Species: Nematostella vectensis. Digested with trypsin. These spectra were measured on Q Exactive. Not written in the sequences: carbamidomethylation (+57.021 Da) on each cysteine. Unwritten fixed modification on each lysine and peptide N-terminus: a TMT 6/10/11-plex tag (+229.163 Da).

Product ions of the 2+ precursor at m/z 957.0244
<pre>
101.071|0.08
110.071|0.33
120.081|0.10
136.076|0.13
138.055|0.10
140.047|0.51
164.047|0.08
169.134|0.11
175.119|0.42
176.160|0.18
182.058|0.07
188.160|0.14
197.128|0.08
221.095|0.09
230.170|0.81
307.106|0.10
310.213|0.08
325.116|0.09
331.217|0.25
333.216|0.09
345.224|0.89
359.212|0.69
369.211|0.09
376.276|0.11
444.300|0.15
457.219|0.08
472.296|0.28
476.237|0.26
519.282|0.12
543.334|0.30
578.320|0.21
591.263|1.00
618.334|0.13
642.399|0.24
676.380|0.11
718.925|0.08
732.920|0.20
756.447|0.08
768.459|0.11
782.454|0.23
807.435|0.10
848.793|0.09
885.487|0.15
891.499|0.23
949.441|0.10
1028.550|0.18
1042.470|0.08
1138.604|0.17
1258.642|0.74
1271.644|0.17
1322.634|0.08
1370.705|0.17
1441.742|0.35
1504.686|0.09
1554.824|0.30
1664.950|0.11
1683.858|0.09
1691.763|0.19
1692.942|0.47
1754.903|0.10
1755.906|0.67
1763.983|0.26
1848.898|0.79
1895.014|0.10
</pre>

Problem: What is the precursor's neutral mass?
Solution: Neutral mass: 1912.034 Da; formula: (m/z − 1.00728) × 2.

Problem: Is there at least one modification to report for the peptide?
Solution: No, there is none to report.

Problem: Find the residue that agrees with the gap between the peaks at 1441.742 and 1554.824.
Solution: The residue mass of leucine or isoleucine (L/I) is 113.084, which matches the gap of 113.082.

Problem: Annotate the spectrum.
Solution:
221.095	y2
230.170	whole tag
310.213	int. PVL
331.217	a1
359.212	b1
444.300	a2
472.296	b2
543.334	b3
578.320	b8 2+
618.334	b9-NH3 2+
642.399	b4
676.380	b10 2+
732.920	b11 2+
756.447	b5
782.454	b12 2+
885.487	b6
1028.550	y9
1138.604	b8-NH3
1271.644	y11
1370.705	y12
1441.742	y13
1554.824	y14
1664.950	a13
1692.942	b13
1763.983	b14

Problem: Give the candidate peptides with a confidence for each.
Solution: EIAVNENRPVLVEAM
Confidence: very strong

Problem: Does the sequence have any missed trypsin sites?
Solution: Missed cleavages: none.

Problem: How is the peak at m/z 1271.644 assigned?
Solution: The peak at m/z 1271.644 is y11: the last 11 residues (NENRPVLVEAM), charge 1+.